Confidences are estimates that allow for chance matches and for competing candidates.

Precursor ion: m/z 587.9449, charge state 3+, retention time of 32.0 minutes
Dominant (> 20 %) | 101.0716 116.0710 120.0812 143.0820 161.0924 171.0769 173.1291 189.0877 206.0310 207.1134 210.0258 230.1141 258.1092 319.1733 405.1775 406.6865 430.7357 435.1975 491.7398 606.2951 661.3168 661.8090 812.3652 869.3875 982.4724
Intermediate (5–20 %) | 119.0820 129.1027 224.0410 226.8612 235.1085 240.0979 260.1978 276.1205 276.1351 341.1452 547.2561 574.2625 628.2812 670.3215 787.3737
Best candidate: STSFQTQLGPSGHDSGR, probability 99%
Modifications: none | Elemental formula: C72H112N24O28 | Error: +2.9 ppm | Bond coverage: 9 of 16 | Neutral mass: 1760.813 Da | Order taken from the database: S1-T2, T6-Q7, P10-S11, G12-D14, S15-R17
Fragment matches: [(869.3875, "y9"), (258.1092, "b3-H2O"), (812.3652, "y8"), (120.0812, "F immonium"), (161.0924, "a2"), (101.0716, "Q immonium"), (435.1975, "y9(2+)"), (982.4724, "y10"), (606.2951, "y12(2+)"), (319.1733, "y3"), (406.6865, "y8(2+)"), (230.1141, "int QT"), (189.0877, "b2"), (491.7398, "y10(2+)"), (207.1134, "int SF-CO"), (171.0769, "b2-H2O"), (661.3168, "y13-H2O(2+)"), (661.8090, "y13-NH3(2+)"), (405.1775, "b4-H2O"), (628.2812, "y6"), (276.1351, "int FQ"), (235.1085, "int SF"), (787.3737, "y15(2+)"), (547.2561, "y11-NH3(2+)"), (670.3215, "y13(2+)"), (276.1205, "b3")]

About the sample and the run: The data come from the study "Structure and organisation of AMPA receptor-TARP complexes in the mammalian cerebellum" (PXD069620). organism=Sus scrofa domesticus. Synaptosomes were solubilised in digitonin or LMNG, with optional anti-GluA2 pre-depletion, then GluA4 complexes were purified by nanobody. Eluates were reduced, alkylated and trypsin-digested, then desalted on stage tips. Nano-LC C18 Q Exactive Plus DDA top15; MaxQuant LFQ/iBAQ. Recorded for this sample: material: cerebellar synaptosome AMPA receptor complexes; treatment: GluA4 nanobody (Nb74) pull-down. Digested with trypsin. Fragmentation by HCD; spectra measured on Q Exactive Plus.